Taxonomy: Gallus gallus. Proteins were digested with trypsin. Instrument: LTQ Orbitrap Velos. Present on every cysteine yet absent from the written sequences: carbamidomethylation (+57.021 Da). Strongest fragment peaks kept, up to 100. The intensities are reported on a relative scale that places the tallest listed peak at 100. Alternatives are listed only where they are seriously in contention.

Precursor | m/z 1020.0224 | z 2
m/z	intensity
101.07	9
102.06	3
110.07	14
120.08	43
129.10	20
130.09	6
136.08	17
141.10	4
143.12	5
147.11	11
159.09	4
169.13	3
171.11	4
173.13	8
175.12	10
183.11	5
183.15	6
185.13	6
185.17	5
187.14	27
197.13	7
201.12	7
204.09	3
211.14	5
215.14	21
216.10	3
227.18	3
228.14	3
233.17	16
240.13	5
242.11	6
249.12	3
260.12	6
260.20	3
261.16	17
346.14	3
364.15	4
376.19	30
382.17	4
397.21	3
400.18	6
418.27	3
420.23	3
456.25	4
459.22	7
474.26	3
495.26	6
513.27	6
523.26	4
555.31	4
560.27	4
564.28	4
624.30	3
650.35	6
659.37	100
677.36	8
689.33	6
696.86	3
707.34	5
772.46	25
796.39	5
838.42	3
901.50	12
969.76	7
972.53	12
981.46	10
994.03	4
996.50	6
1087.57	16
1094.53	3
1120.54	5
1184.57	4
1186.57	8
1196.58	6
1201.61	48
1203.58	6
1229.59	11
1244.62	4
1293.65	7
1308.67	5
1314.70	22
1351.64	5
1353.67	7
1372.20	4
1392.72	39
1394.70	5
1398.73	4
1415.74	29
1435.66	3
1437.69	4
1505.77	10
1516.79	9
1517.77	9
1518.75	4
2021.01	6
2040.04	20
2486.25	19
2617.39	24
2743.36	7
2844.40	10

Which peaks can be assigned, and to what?
659.37 y7
1201.61 y12
120.08 imm(F)
376.19 b3
1415.74 y14
187.14 int(TL-CO)
772.46 y8
1314.70 y13
215.14 int(TL)
129.10 y1-H2O
261.16 b2
233.17 a2
1087.57 y11
972.53 y10
901.50 y9
147.11 y1
1516.79 y15
197.13 int(TL-H2O)
130.09 y1-NH3
495.26 a4
185.13 int(AI)
183.15 int(LP-CO)
513.27 int(PGSSAI)
400.18 int(PGSSA)
242.11 int(PGS)
211.14 int(LP)
707.34 b6-H2O
1120.54 b10-H2O
364.15 int(DFT)
523.26 b4
1398.73 y14-NH3
1184.57 y12-NH3
418.27 y4
102.06 imm(E)
260.20 y2
838.42 b7
624.30 b5
228.14 int(LN)
249.12 int(FT)
346.14 int(DFT-H2O)

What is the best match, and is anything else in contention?
* FLDFTTLNDAELPGSSAIK (prob. 99%)

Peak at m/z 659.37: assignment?
m/z 659.37, ion y7, the last 7 residues (PGSSAIK), charge 1+.

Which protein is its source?
Raftlin (RFTN1, Q7SZI5), residues 40 to 58.

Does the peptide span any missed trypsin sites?
Missed cleavages: none.

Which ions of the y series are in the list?
y1, y2, y4, y7, y8, y9, y10, y11, y12, y13, y14 and y15.